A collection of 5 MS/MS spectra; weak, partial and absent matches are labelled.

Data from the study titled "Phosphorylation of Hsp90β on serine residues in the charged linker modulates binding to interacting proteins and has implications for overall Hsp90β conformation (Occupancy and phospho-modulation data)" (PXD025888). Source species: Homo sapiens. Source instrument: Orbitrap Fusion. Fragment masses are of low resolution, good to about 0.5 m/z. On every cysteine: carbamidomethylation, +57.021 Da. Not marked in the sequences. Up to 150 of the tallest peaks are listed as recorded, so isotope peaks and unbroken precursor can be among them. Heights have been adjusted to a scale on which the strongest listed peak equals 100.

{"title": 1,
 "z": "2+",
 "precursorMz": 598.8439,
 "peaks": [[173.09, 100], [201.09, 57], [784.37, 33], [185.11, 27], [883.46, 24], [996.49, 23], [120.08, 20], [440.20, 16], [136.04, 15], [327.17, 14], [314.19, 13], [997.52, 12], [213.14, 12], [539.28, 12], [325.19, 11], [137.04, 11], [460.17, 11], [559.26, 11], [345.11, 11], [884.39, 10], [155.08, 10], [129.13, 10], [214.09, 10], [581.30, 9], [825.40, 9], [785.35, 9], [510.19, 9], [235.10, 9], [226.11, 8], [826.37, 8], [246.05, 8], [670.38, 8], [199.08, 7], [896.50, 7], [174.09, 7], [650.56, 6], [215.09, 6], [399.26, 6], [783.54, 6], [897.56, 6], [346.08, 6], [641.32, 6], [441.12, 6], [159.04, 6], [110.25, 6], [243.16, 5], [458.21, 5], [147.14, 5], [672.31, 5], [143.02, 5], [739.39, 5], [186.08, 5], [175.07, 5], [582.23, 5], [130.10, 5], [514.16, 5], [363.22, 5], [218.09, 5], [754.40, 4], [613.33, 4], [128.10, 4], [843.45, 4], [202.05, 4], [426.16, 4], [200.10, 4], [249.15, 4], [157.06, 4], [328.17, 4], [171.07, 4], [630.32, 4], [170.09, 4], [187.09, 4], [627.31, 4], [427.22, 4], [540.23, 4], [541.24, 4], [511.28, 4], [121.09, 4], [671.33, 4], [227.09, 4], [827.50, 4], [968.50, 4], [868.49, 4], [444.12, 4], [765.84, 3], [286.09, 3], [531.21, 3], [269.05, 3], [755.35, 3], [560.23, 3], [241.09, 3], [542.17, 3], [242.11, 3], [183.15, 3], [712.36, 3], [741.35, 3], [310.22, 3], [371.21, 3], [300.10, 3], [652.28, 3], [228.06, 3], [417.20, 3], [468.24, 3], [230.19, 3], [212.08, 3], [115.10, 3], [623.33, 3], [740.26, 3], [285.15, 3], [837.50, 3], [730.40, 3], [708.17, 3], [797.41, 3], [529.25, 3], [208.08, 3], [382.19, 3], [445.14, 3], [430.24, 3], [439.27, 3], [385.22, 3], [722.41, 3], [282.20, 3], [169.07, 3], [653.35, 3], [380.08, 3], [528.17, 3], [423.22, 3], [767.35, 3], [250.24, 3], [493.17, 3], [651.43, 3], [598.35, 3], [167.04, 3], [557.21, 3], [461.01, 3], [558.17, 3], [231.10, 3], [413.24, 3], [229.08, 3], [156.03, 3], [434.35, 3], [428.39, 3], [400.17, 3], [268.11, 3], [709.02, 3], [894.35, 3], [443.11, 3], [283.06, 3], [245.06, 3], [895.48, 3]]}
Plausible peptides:
* TVIVNMVDVAK[Label:13C(6)15N(2)] 0.99
Fragment assignments: 155.08 [y(1)] | 173.09 [a(2)] | 183.15 [b(2)-H2O] | 201.09 [b(2)] | 226.11 [y(2)] | 314.19 [b(3)] | 325.19 [y(3)] | 385.22 [a(4)] | 413.24 [b(4)] | 423.22 [y(4)-NH3] | 440.20 [y(4)] | 441.12 [y(4) iso1] | 510.19 [b(5)-NH3] | 511.28 [b(5)-NH3 iso1] | 539.28 [y(5)] | 540.23 [y(5) iso1] | 641.32 [b(6)-NH3] | 652.28 [y(6)-H2O] | 670.38 [y(6)] | 671.33 [y(6) iso1] | 739.39 [b(7)-H2O] | 767.35 [y(7)-NH3] | 784.37 [y(7)] | 785.35 [y(7) iso1] | 883.46 [y(8)] | 884.39 [y(8) iso1] | 996.49 [y(9)] | 997.52 [y(9) iso1]

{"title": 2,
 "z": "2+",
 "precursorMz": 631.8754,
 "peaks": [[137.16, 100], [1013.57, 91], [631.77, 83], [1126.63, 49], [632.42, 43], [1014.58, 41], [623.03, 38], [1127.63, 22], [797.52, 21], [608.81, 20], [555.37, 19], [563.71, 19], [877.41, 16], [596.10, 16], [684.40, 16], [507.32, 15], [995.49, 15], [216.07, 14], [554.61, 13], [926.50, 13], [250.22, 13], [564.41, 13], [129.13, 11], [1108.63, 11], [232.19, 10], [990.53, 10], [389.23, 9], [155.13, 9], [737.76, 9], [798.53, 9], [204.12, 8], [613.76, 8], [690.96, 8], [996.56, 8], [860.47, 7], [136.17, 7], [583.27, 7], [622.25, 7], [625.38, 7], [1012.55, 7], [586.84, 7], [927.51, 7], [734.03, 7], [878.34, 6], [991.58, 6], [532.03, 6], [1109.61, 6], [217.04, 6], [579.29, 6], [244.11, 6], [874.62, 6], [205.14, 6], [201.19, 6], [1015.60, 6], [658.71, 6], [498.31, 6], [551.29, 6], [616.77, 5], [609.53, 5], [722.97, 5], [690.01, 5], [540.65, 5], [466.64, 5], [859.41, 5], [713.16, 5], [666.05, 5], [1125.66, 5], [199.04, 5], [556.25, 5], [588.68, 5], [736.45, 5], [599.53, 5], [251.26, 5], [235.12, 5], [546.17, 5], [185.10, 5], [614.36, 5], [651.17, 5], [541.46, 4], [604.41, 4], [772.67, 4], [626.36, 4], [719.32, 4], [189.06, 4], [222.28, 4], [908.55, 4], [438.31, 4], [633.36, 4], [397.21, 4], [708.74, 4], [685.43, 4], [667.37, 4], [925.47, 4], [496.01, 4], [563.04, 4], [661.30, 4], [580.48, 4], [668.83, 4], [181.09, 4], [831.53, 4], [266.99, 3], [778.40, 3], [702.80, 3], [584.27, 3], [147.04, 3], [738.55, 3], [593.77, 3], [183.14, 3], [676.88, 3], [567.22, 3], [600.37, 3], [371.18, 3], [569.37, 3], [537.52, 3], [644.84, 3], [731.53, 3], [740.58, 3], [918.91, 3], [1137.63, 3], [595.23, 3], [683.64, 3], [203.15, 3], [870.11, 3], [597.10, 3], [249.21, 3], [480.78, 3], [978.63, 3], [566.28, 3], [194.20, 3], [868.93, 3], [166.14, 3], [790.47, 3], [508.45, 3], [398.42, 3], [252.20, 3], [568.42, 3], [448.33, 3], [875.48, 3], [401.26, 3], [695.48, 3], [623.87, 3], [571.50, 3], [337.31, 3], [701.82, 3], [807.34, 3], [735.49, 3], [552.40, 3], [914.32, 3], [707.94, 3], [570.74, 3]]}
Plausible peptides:
* K[Label:13C(6)15N(2)]LSELER[Label:13C(6)15N(4)]PHK[Label:13C(6)15N(2)] 0.99
Fragment assignments: 137.16 [y(1)-H2O] | 155.13 [y(1)] | 222.28 [a(2)] | 232.19 [b(2)-H2O] | 250.22 [b(2)] | 337.31 [b(3)] | 389.23 [y(3)] | 438.31 [a(4)] | 448.33 [b(4)-H2O] | 507.32 [y(8)²⁺] | 555.37 [y(4)] | 556.25 [y(4) iso1] | 563.71 [y(9)²⁺] | 579.29 [b(5)] | 623.03 [precursor-H2O²⁺] | 667.37 [y(5)-NH3] | 684.40 [y(5)] | 685.43 [y(5) iso1] | 797.52 [y(6)] | 798.53 [y(6) iso1] | 874.62 [b(7)] | 875.48 [b(7) iso1] | 908.55 [y(7)-H2O] | 926.50 [y(7)] | 927.51 [y(7) iso1] | 995.49 [y(8)-H2O] | 1013.57 [y(8)] | 1014.58 [y(8) iso1] | 1108.63 [b(9)] | 1126.63 [y(9)] | 1127.63 [y(9) iso1]

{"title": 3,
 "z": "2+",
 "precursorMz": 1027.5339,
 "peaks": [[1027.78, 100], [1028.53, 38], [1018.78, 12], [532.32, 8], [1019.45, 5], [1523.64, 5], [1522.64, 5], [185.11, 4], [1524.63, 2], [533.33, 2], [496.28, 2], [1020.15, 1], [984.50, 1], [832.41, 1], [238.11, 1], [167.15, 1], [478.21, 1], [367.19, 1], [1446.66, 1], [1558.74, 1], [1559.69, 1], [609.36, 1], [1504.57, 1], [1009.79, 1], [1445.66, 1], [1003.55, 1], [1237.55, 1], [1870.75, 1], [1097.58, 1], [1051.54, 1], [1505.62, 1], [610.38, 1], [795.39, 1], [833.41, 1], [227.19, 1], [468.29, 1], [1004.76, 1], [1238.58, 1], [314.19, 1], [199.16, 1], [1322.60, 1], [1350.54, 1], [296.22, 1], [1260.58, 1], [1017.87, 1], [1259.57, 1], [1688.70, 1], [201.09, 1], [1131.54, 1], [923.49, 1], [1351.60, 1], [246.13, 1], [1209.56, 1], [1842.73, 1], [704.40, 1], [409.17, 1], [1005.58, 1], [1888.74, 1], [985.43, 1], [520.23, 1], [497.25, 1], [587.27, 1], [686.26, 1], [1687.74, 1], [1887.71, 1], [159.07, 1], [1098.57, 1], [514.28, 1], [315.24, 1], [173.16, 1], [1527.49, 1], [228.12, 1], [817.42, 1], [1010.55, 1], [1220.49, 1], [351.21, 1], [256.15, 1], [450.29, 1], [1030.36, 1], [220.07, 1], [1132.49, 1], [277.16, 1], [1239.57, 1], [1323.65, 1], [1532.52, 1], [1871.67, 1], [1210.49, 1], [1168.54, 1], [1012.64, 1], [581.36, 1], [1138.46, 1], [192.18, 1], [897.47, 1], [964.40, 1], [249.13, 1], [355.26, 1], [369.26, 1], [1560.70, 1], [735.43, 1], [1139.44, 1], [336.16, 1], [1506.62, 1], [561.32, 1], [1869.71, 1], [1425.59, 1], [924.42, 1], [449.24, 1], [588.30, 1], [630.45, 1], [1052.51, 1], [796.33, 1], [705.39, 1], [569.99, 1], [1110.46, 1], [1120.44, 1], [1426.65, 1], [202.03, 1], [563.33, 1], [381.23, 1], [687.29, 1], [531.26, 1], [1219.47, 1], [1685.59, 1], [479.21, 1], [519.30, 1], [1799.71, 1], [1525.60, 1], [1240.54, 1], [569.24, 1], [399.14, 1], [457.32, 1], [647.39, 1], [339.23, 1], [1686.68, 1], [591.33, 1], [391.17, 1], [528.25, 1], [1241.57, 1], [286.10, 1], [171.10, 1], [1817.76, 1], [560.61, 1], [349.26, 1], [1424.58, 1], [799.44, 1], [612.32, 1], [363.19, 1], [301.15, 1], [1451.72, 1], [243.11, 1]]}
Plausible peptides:
* R[Label:13C(6)15N(4)]AEEIWQQSVIGDYLAR[Label:13C(6)15N(4)] 0.99
Fragment assignments: 159.07 [Imm-W] | 167.15 [y(1)-H2O] | 185.11 [y(1)] | 220.07 [b(2)-H2O] | 238.11 [b(2)] | 256.15 [y(2)] | 339.23 [a(3)] | 349.26 [b(3)-H2O] | 351.21 [y(3)-H2O] | 367.19 [b(3)] | 369.26 [y(3)] | 468.29 [a(4)] | 478.21 [b(4)-H2O] | 496.28 [b(4)] | 497.25 [b(4) iso1] | 514.28 [y(4)-H2O] | 532.32 [y(4)] | 533.33 [y(4) iso1] | 581.36 [a(5)] | 591.33 [b(5)-H2O] | 609.36 [b(5)] | 647.39 [y(5)] | 704.40 [y(6)] | 795.39 [b(6)] | 796.33 [b(6) iso1] | 799.44 [y(7)-H2O] | 817.42 [y(7)] | 923.49 [b(7)] | 924.42 [b(7) iso1] | 1003.55 [y(9)] | 1018.78 [precursor-H2O²⁺] | 1019.45 [precursor-NH3²⁺] | 1051.54 [b(8)] | 1052.51 [b(8) iso1] | 1120.44 [b(9)-H2O] | 1131.54 [y(10)] | 1132.49 [y(10) iso1] | 1138.46 [b(9)] | 1220.49 [b(10)-NH3] | 1237.55 [b(10)] | 1238.58 [b(10) iso1] | 1259.57 [y(11)] | 1350.54 [b(11)] | 1351.60 [b(11) iso1] | 1445.66 [y(12)] | 1446.66 [y(12) iso1] | 1522.64 [b(13)] | 1523.64 [b(13) iso1] | 1558.74 [y(13)] | 1559.69 [y(13) iso1]

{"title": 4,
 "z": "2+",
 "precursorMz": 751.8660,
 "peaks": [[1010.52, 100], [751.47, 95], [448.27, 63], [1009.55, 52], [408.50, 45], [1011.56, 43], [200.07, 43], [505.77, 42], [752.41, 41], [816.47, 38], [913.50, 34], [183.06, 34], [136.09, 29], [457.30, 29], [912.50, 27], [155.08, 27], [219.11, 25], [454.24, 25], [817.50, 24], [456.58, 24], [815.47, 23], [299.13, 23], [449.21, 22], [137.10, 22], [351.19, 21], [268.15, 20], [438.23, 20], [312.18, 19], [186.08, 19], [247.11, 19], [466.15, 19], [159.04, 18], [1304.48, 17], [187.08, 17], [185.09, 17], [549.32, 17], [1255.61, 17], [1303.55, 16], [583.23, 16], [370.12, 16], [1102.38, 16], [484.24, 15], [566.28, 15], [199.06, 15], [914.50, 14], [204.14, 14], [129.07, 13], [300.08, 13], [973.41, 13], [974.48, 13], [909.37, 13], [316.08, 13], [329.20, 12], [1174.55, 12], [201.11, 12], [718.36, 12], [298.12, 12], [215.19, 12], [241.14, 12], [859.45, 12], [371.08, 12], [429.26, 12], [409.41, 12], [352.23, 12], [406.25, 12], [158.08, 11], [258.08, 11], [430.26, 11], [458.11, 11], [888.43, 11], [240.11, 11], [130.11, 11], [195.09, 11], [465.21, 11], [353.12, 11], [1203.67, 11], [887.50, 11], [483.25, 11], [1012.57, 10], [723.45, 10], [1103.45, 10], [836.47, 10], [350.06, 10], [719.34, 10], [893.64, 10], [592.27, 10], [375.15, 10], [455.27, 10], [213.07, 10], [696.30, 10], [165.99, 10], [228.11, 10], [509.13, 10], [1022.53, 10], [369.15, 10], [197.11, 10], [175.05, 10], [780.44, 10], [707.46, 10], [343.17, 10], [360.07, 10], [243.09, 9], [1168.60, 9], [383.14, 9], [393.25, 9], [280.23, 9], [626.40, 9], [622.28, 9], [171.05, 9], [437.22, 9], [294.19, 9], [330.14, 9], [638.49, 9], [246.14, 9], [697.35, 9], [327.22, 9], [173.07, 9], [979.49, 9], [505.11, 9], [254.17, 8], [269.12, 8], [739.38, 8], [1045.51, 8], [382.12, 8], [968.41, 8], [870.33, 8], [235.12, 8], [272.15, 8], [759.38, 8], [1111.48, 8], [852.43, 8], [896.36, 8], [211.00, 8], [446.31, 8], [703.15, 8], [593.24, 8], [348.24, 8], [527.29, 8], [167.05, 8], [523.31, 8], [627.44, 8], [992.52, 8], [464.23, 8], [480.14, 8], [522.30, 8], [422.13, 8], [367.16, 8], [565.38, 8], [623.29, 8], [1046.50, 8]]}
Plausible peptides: none found

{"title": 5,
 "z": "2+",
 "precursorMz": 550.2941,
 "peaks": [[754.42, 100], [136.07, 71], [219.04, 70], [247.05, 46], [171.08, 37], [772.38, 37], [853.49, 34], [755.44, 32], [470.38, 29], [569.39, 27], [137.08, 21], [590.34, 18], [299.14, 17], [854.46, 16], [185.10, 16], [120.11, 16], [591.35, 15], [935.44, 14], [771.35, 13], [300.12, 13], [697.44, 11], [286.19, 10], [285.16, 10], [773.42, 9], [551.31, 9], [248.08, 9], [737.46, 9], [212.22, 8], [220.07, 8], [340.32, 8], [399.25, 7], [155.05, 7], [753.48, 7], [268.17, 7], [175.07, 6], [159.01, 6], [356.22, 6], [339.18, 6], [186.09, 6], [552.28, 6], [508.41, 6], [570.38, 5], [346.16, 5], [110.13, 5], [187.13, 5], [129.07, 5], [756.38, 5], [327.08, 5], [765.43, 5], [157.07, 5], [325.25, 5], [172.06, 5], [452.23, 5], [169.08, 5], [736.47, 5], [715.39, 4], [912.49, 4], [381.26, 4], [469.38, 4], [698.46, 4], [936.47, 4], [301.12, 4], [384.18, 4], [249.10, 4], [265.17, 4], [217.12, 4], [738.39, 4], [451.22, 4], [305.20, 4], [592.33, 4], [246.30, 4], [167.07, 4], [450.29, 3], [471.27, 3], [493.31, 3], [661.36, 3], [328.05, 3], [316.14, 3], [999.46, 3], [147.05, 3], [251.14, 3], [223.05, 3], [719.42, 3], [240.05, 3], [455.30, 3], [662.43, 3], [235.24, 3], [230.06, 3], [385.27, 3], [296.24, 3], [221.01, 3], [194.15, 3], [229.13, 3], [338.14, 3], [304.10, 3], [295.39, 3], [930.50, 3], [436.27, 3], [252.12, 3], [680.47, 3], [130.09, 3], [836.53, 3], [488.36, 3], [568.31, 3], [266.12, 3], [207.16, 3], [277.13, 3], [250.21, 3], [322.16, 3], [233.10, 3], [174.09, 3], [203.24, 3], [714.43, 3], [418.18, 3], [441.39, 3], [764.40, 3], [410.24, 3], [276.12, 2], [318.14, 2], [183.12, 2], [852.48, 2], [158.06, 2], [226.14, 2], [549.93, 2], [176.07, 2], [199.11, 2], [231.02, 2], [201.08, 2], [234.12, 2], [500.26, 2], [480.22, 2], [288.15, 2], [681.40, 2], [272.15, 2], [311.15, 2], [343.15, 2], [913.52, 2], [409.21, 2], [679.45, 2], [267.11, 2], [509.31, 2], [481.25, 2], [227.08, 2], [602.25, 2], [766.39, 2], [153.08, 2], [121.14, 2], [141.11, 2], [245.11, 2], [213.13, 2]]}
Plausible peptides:
* DMVGQVAITR[Label:13C(6)15N(4)] 0.99
Fragment assignments: 185.10 [y(1)] | 219.04 [a(2)] | 229.13 [b(2)-H2O] | 247.05 [b(2)] | 268.17 [y(2)-H2O] | 285.16 [y(5)²⁺] | 286.19 [y(2)] | 318.14 [a(3)] | 346.16 [b(3)] | 381.26 [y(3)-H2O] | 399.25 [y(3)] | 470.38 [y(4)] | 471.27 [y(4) iso1] | 569.39 [y(5)] | 570.38 [y(5) iso1] | 679.45 [y(6)-H2O] | 697.44 [y(6)] | 698.46 [y(6) iso1] | 736.47 [y(7)-H2O] | 737.46 [y(7)-NH3] | 738.39 [y(7)-NH3 iso1] | 754.42 [y(7)] | 755.44 [y(7) iso1] | 853.49 [y(8)] | 854.46 [y(8) iso1]